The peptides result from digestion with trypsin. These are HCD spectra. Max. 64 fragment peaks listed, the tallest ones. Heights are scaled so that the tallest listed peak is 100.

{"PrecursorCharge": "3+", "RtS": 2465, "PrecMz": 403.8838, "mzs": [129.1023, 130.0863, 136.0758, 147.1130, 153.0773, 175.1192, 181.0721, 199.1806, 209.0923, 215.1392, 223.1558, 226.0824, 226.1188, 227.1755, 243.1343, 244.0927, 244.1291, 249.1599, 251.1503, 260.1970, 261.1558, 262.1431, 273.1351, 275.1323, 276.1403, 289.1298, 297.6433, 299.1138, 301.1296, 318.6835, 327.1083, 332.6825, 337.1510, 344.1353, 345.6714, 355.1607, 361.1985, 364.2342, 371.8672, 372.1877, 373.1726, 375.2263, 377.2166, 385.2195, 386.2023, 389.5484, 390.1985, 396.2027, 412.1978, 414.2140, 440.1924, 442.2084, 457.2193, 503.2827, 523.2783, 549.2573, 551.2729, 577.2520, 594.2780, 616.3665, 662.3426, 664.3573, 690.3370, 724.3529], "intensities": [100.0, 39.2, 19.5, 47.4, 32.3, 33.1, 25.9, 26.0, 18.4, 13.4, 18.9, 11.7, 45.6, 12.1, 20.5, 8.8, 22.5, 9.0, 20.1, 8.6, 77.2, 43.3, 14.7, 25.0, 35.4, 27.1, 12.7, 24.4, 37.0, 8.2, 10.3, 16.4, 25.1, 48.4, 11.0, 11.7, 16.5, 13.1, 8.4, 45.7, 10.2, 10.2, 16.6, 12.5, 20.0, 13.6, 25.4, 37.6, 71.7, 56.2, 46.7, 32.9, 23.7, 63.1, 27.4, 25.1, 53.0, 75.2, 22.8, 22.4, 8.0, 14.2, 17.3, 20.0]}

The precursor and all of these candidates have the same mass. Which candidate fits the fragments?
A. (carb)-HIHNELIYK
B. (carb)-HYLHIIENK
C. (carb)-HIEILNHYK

(B)
Counting the matched b and y ions gives 3 for A, 11 for B and 2 for C.

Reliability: very strong, 99%
Matched peaks: 129.1023: y1-H2O; 130.0863: y1-NH3; 136.0758: immonium Y; 147.1130: y1; 153.0773: a1; 181.0721: b1; 244.1291: y2-NH3; 261.1558: y2; 297.6433: b4(2+); 344.1353: b2; 364.2342: internal LHI; 372.1877: y3-H2O; 373.1726: y3-NH3; 377.2166: y6(2+); 390.1985: y3; 414.2140: internal YLH; 457.2193: b3; 503.2827: y4; 594.2780: b4; 616.3665: y5